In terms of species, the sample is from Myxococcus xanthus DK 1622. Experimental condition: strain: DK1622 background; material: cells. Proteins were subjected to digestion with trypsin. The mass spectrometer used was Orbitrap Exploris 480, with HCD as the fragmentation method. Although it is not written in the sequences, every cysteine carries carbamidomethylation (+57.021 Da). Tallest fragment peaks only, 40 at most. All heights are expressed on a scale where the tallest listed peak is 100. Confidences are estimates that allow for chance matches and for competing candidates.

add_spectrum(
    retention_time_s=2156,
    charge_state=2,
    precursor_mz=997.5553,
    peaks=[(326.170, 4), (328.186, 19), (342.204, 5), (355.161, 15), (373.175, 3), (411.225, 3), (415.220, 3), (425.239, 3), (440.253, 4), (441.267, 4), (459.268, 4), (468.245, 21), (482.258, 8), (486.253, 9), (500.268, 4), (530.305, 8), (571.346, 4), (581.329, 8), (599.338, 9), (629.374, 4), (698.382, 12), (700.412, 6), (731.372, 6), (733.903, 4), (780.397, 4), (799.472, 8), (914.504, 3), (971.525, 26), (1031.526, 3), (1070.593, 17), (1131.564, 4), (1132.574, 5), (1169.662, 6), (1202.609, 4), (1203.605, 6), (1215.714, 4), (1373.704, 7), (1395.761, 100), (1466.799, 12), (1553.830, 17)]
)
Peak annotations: y5 (459.268), y6 +A (530.305), y7 +V (629.374), y8 +A (700.412), y9 +V (799.472), y10 +D (914.504), y11 +G (971.525), y12 +V (1070.593), y13 +V (1169.662), y15 +PE (1395.761), y15 2+ (698.382), y16 +A (1466.799), y16 2+ (733.903), y17 +S (1553.830), b3 +VDL (328.186), b4 +L (441.267), b6 +SA (599.338), b6-H2O (581.329), a6 (571.346), int. PEV (326.170), int. DLL (342.204), int. PEVV (425.239), int. PEVVG (482.258)
Possible sequences: {"VDLLSAPEVVGDVAVAGGVAR": "90%"}
Mods: none; Chemical formula: C87H148N24O29; Error: +5.8 ppm; Matched intensity: 73%; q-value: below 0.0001; Protein: Uncharacterized protein (MXAN_0816, Q1DE44); Protein positions: 65-85; Organism: Myxococcus xanthus; Observed mass: 1993.096 Da; Residues the ladder does not order: V1-L3, P7-E8, G17-R21